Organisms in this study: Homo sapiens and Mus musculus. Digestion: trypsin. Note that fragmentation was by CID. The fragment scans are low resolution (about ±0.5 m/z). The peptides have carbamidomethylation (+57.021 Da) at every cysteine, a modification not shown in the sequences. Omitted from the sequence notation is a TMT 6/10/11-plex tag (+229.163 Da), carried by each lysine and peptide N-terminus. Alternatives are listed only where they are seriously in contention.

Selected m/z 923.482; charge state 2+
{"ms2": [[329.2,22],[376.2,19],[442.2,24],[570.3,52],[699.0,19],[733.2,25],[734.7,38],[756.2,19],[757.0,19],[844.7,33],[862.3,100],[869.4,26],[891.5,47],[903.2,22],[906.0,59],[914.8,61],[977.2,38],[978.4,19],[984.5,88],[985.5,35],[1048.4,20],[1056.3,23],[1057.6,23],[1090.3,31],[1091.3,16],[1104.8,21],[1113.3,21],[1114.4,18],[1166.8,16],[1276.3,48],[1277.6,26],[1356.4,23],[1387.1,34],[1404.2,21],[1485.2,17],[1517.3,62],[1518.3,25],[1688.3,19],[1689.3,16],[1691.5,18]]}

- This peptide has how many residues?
  Its length is 13 residues.

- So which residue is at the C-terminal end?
  R, that is, arginine.

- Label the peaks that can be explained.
  862.3 = y7 | 984.5 = b6 | 914.8 = precursor-18^2 | 570.3 = b3 | 1276.3 = y10 | 977.2 = y8 | 985.5 = b6 iso1 | 1090.3 = y9 | 869.4 = b5 | 733.2 = y6 | 442.2 = b2 | 1356.4 = b9 | 329.2 = b1 | 756.2 = b4 | 978.4 = y8 iso1 | 1091.3 = y9 iso1

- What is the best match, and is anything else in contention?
  VIQWLDENEEVSR
Chance of being right: 99%